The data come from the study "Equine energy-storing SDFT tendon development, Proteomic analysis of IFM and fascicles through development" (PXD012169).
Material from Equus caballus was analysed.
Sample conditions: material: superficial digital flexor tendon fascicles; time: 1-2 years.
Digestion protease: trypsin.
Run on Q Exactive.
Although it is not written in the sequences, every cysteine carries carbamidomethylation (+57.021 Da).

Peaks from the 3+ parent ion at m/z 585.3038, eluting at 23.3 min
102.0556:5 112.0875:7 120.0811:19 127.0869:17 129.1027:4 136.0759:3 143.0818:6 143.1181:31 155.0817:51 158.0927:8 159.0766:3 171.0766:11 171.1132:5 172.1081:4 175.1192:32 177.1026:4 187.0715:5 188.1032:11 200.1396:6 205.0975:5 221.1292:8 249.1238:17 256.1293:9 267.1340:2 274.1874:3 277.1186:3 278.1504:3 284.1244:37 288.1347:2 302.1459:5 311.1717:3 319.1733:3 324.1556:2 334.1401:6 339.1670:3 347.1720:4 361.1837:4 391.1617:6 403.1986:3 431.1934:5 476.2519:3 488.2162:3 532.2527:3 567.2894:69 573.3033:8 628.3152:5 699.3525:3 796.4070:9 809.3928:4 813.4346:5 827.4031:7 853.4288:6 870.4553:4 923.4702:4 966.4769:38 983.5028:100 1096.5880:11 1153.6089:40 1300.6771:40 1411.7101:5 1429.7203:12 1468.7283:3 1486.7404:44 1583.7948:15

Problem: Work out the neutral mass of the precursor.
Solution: By the relation M = (m/z − 1.00728) × 3, M is 1752.890 Da.

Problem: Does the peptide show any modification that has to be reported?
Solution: Yes. Modification(s): oxidation on P9.

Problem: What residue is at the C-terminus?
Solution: That is arginine (R).

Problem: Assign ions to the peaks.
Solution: 175.1192 y1, 361.1837 y3, 813.4346 y8, 870.4553 y9, 983.5028 y10, 1096.5880 y11, 1153.6089 y12, 1300.6771 y13, 1429.7203 y14, 1486.7404 y15, 1583.7948 y16, 171.1132 b2, 158.0927 y1-NH3, 628.3152 y6-NH3, 699.3525 y7-NH3, 796.4070 y8-NH3, 853.4288 y9-NH3, 966.4769 y10-NH3, 1411.7101 y14-H2O, 1468.7283 y15-H2O, 923.4702 b10-H2O, 143.1181 a2, 127.0869 PG-CO internal, 143.0818 P[+15.9949]G-CO internal, 155.0817 PG internal, 159.0766 GE-CO internal, 171.0766 P[+15.9949]G internal, 177.1026 FG-CO internal, 187.0715 GE internal, 205.0975 FG internal, 249.1238 EF-CO internal, 277.1186 EF internal, 284.1244 PGE internal, 334.1401 GEF internal, 339.1670 P[+15.9949]GPA internal, 391.1617 GEFG internal, 431.1934 PGEF internal, 488.2162 PGEFG internal, 102.0556 immonium E, 112.0875 immonium R-NH3, 120.0811 immonium F

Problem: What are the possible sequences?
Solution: GLPGEFGLP[+15.9949]GPAGARGER
Confidence: 0.90